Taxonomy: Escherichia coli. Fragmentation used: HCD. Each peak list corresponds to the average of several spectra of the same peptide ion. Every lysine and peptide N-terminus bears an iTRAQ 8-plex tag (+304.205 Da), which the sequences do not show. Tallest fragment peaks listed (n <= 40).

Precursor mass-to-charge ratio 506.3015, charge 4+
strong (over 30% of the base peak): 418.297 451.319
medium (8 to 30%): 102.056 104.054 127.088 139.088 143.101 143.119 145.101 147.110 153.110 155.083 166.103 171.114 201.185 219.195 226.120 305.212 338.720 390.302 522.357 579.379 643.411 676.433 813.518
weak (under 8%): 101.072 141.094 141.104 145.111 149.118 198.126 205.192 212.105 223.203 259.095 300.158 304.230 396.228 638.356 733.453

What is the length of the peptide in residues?
Its length is 14 residues.

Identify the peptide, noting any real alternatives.
LPQLGIEFSGPGAK (confident, 99%)

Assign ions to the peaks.
101.072: imm. Q, 102.056: imm. E, 127.088: int. GP-CO, 143.119: int. LG-CO, 155.083: int. GP, 171.114: int. LG, 198.126: int. PQ-CO, 212.105: int. GPG, 226.120: int. PQ, 300.158: int. GIE, 305.212: whole tag, 338.720: y4 2+, 390.302: a1, 396.228: int. PQLG, 418.297: b1, 451.319: y1, 522.357: y2, 579.379: y3, 638.356: int. PQLGIE, 643.411: b3, 676.433: y4, 733.453: y5, 813.518: b5

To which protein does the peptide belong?
Stringent starvation protein A (sspA, P0ACA3), residues 168 to 181.